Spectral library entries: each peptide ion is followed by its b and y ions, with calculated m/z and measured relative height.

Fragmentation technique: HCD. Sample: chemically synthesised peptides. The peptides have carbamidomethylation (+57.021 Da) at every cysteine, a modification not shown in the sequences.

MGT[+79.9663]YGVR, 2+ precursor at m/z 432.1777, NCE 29
175.119	33	y1
189.069	28	b2
247.640	9	y4^2
274.187	15	y2
331.209	83	y3
370.083	15	b3
494.272	100	y4
732.308	24	y6

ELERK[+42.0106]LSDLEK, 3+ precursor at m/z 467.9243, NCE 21
147.113	7	y1
243.134	2	b2
276.155	3	y2
296.153	7	y5^2
352.695	5	y6^2
389.239	9	y3
504.266	18	y4
515.798	22	y8^2
580.320	36	y9^2
591.298	100	y5
636.862	3	y10^2
704.383	9	y6

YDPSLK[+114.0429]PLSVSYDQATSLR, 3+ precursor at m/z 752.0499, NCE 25
175.119	11	y1
279.098	34	b2
288.203	3	y2
338.193	3	y6^2
375.235	12	y3
376.150	1	b3
395.706	2	y7^2
463.182	1	b4
476.283	26	y4
520.754	10	y9^2
547.320	31	y5
570.288	4	y10^2
576.266	15	b5
607.824	2	b10^2
613.804	2	y11^2
651.340	9	b11^2
675.378	28	y6
718.873	30	y13^2
790.405	51	y7
818.404	16	b6
839.942	26	y14^2
896.484	4	y15^2
953.469	100	y8
988.526	62	y17^2
1028.541	3	b8
1040.501	55	y9
1046.039	3	y18^2
1115.573	4	b9
1139.569	8	y10
1214.642	4	b10
1226.601	9	y11
1301.674	6	b11
1436.738	15	y13

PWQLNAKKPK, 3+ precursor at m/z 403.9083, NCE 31
147.113	40	y1
244.166	100	y2
284.139	65	b2
286.200	9	y5^2
343.221	6	y6^2
372.261	41	y3
412.198	85	b3
463.793	25	y8^2
483.780	9	b8^2
500.355	19	y4
525.282	21	b4
556.832	64	y9^2
571.393	31	y5
639.325	5	b5
685.436	33	y6
710.362	4	b6
798.520	54	y7
926.578	8	y8
966.552	6	b8

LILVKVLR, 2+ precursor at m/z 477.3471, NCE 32
175.119	8	y1
227.175	44	b2
258.187	6	y4^2
288.203	4	y2
307.721	6	y5^2
340.259	13	b3
364.263	43	y6^2
387.271	13	y3
420.805	23	y7^2
439.328	1	b4
515.366	47	y4
614.435	50	y5
727.519	100	y6
840.603	6	y7

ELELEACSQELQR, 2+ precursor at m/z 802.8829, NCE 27
175.119	13	y1
243.134	43	b2
303.178	17	y2
372.177	51	b3
416.262	15	y3
460.716	2	y7^2
485.261	12	b4
496.235	2	y8^2
545.304	17	y4
560.756	2	y9^2
614.303	10	b5
617.298	7	y10^2
673.363	12	y5
681.820	5	y11^2
685.340	7	b6
760.395	39	y6
845.371	2	b7
920.425	65	y7
991.463	100	y8
1060.462	2	b9
1120.505	70	y9
1189.504	2	b10
1233.589	34	y10
1302.588	1	b11
1362.632	14	y11

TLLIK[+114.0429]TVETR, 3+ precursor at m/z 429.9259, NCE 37
175.119	19	y1
215.139	48	b2
276.167	64	y2
328.223	11	b3
405.209	36	y3
424.235	6	y6^2
480.777	3	y7^2
504.278	38	y4
605.325	100	y5
847.463	58	y6
960.547	10	y7

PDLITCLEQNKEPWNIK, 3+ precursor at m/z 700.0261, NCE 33
147.113	17	y1
213.087	100	b2
260.197	13	y2
326.171	68	b3
374.240	15	y3
439.255	9	b4
540.303	4	b5
560.319	5	y4
643.330	2	y10^2
657.372	54	y5
699.872	5	y11^2
721.353	2	b12^2
779.888	7	y12^2
786.414	11	y6
813.417	2	b7
830.412	20	y13^2
886.954	7	y14^2
914.509	8	y7
942.460	2	b8
943.496	7	y15^2
1001.009	6	y16^2
1028.552	8	y8
1156.611	5	y9
1285.654	7	y10
1398.738	4	y11
1558.768	1	y12
1659.816	1	y13